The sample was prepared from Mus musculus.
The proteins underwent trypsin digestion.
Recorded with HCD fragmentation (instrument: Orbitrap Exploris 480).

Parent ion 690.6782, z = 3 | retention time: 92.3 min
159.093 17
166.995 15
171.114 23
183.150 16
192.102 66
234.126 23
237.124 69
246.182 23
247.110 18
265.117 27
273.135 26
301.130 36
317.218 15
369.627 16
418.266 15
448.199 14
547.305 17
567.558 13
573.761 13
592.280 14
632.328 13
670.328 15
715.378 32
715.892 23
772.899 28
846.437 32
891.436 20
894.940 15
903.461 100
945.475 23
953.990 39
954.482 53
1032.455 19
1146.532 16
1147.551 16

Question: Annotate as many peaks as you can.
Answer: 171.114 (internal AV) | 237.124 (a2) | 246.182 (y2) | 247.110 (b2-H2O) | 265.117 (b2) | 317.218 (y3) | 418.266 (y4) | 547.305 (y5) | 715.378 (y13^2) | 772.899 (y14^2) | 846.437 (y15^2) | 894.940 (y16-NH3^2) | 903.461 (y16^2) | 945.475 (y17-NH3^2) | 953.990 (y17^2)

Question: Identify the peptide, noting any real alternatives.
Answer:
* YTNFDAERDALNIETAVK	secure

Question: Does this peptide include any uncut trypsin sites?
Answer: The sequence shows 1: after R8.

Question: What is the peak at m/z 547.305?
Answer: The peak at m/z 547.305 is y5: the last 5 residues (ETAVK), charge 1+.

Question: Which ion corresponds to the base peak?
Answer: Identity of m/z 903.461: y16^2 - the last 16 residues (NFDAERDALNIETAVK), charge 2+.